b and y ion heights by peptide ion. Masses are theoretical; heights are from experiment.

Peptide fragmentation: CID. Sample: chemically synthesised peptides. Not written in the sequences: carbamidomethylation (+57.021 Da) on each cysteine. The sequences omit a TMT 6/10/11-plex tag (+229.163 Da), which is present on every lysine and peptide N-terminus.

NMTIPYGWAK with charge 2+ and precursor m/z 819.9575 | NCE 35
344.213|8 b1
376.276|9 y1
447.313|12 y2
475.254|10 b2
532.311|6 y7++
576.301|37 b3
633.392|4 y3
689.385|55 b4
690.414|27 y4
786.438|2 b5
853.477|3 y5
949.501|7 b6
950.530|100 y6
1006.523|2 b7
1063.614|9 y7
1164.661|10 y8
1192.602|3 b8
1263.639|4 b9
1295.702|4 y9

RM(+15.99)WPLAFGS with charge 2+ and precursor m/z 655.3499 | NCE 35
310.140|8 y3
381.177|3 y4
386.271|14 b1
408.723|3 b4++
465.265|21 b5++
500.784|63 b6++
533.307|5 b2
574.318|81 b7++
591.314|22 y6
602.829|100 b8++
719.386|17 b3
777.393|10 y7
816.439|1 b4
929.523|8 b5
1000.560|16 b6
1147.628|3 b7

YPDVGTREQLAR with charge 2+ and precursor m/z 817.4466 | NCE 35
359.240|3 y3
393.234|23 b1
487.299|14 y4
515.294|35 y9++
605.313|100 b3
616.341|6 y5
621.333|20 y11++
694.872|3 b10++
704.382|4 b4
730.391|14 b11++
761.403|3 b5
772.442|10 y6
862.451|1 b6
873.490|14 y7
930.512|3 y8
1018.552|3 b7
1029.580|67 y9
1144.607|1 y10
1147.594|11 b8
1241.660|10 y11
1275.653|3 b9
1388.737|1 b10
1459.774|18 b11

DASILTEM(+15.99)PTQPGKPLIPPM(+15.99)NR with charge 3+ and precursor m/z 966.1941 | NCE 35
616.350|13 b4
630.303|60 y5
729.434|20 b5
732.932|33 y11++
830.482|7 b6
896.011|13 y14++
953.524|20 y8
972.529|13 b14++
1077.598|20 b16++
1106.560|20 b8
1134.140|100 b17++
1432.719|13 b11
1464.856|13 y11

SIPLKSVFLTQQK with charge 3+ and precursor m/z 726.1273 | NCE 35
316.700|2 y3++
317.202|17 b1
367.224|2 y4++
376.276|16 y1
430.286|21 b2
499.344|15 b5++
504.334|21 y2
527.339|2 b3
542.860|37 b6++
590.350|1 y8++
592.394|67 b7++
632.393|18 y3
640.423|3 b4
665.929|93 b8++
733.441|27 y4
768.979|6 y9++
772.994|30 b10++
825.521|3 y10++
837.024|24 b11++
846.525|22 y5
874.048|100 y11++
901.053|26 b12++
930.590|14 y12++
993.593|34 y6
997.681|2 b5
1084.713|1 b6
1092.661|5 y7
1179.693|8 y8
1183.781|3 b7
1330.850|2 b8
1443.934|2 b9

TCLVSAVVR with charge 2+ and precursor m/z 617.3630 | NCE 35
175.119|8 y1
274.187|4 y2
331.218|20 b1
372.242|2 y7++
373.256|5 y3
444.293|9 y4
491.249|29 b2
531.325|31 y5
604.333|43 b3
630.393|27 y6
703.401|45 b4
743.477|28 y7
790.433|29 b5
861.470|81 b6
903.508|62 y8
960.539|100 b7
1059.607|61 b8

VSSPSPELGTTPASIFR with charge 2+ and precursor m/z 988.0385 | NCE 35
322.187|2 y2
329.239|26 b1
416.271|31 b2
435.271|3 y3
475.259|18 y9++
503.303|54 b3
522.303|6 y4
593.341|3 y5
600.355|3 b4
644.848|3 y12++
687.387|40 b5
688.364|13 y13++
690.393|43 y6
780.407|1 y15++
791.441|15 y7
823.923|1 y16++
892.489|11 y8
913.483|51 b7
949.510|36 y9
1026.567|23 b8
1062.594|44 y10
1083.588|11 b9
1184.636|12 b10
1191.637|5 y11
1285.684|25 b11
1288.690|53 y12
1375.722|12 y13
1453.774|5 b13
1472.774|100 y14
1540.806|4 b14
1559.806|25 y15
1646.838|65 y16
1653.890|5 b15
1800.958|13 b16

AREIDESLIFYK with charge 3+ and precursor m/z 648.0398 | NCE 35
376.276|1 y1
539.339|3 y2
686.407|100 y3
702.390|39 b10++
783.922|8 b11++
799.492|26 y4
814.462|3 b5
912.576|3 y5
943.505|1 b6
999.608|6 y6
1030.537|5 b7
1128.650|13 y7
1143.621|17 b8
1256.705|6 b9

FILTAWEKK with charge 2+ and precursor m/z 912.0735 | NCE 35
376.276|24 y1
377.239|61 b1
490.323|69 b2
524.831|7 y4++
560.350|8 y5++
603.407|65 b3
610.874|12 y6++
667.416|13 y7++
704.454|56 b4
723.958|43 y8++
733.534|95 y2
775.492|52 b5
862.576|48 y3
961.571|25 b6
1048.656|99 y4
1090.613|53 b7
1119.693|77 y5
1220.740|100 y6
1333.824|82 y7
1446.908|45 y8
1447.871|45 b8

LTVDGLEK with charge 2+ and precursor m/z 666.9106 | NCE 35
343.254|13 b1
376.276|21 y1
444.302|18 b2
445.263|2 y6++
505.318|9 y2
543.370|20 b3
618.402|5 y3
675.424|100 y4
715.419|3 b5
790.451|44 y5
828.503|5 b6
889.519|12 y6
957.545|11 b7
990.567|20 y7

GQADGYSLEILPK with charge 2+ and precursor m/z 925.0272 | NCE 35
287.192|1 b1
376.276|11 y1
415.250|5 b2
473.328|100 y2
486.287|5 b3
586.413|16 y3
601.314|56 b4
658.336|5 b5
699.497|12 y4
821.399|13 b6
828.539|7 y5
908.431|8 b7
941.623|2 y6
1021.515|9 b8
1028.655|8 y7
1150.558|29 b9
1191.719|1 y8
1248.740|36 y9
1263.642|35 b10
1363.767|3 y10
1376.726|63 b11
1434.804|1 y11
1473.779|1 b12

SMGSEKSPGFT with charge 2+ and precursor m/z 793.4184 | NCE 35
317.202|7 b1
421.208|5 y4
448.243|6 b2
505.264|4 b3
508.240|2 y5
539.802|27 b6++
541.290|2 y8++
569.801|17 y9++
583.318|57 b7++
592.296|7 b4
631.844|3 b8++
635.321|2 y10++
660.355|44 b9++
721.339|22 b5
733.889|100 b10++
865.498|17 y6
994.541|4 y7
1078.597|9 b6
1081.573|4 y8
1138.594|12 y9
1165.629|15 b7
1269.635|7 y10